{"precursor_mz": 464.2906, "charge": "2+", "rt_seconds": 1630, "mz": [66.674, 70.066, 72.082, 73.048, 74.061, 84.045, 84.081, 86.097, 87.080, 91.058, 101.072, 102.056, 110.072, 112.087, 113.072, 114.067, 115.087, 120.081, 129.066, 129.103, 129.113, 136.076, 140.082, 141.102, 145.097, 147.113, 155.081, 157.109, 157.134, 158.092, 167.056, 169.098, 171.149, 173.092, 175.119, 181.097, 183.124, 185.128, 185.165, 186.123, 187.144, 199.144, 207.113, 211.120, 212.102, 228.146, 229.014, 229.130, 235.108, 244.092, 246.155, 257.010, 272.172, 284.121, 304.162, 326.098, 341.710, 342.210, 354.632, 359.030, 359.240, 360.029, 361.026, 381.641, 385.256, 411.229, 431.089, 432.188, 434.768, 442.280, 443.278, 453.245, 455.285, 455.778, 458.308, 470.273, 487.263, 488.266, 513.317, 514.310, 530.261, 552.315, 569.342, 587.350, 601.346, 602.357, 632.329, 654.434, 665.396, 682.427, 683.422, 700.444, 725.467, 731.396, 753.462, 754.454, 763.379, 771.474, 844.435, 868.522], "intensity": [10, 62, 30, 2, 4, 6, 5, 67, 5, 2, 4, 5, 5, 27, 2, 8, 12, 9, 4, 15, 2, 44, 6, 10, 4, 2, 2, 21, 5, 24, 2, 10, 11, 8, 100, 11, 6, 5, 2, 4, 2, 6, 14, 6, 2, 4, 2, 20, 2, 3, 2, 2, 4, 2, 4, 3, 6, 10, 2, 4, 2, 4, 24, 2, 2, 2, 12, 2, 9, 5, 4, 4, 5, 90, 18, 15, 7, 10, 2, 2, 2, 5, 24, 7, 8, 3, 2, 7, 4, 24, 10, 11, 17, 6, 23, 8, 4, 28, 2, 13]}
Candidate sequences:
1. RALEVLAR, confident
Modifications: none
Monoisotopic mass: 926.5661 Da
Share of listed intensity explained: 57%
Bonds covered: 7 of 7
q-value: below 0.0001
Measured neutral mass: 926.567 Da
Order not fixed by the main ion series: none
Fragment ions:
- 175.119: y1
- 455.778: prec-17^2+
- 86.097: immonium L/I
- 72.082: immonium V
- 771.474: y7
- 112.087: immonium R-17
- 682.427: b6
- 158.092: y1-17
- 569.342: b5
- 753.462: b7
- 157.109: y1-18
- 229.130: y2-17
- 458.308: y4
- 725.467: a7
- 470.273: b4
- 342.210: y3-17
- 754.454: y7-17
- 587.350: y5
- 654.434: a6
- 211.120: b2-17
- 84.045: immonium E-18
- 552.315: b5-17
- 102.056: immonium E
- 442.280: a4
- 455.285: prec-18^2+
- 157.134: int(AL-28)
- 185.128: int(AL)
- 665.396: b6-17
- 228.146: b2
- 453.245: b4-17
- 246.155: y2
- 129.113: a1
- 359.240: y3

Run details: Sample origin: Paracoccus denitrificans PD1222. The digestion used trypsin. Note that the instrument was Q Exactive.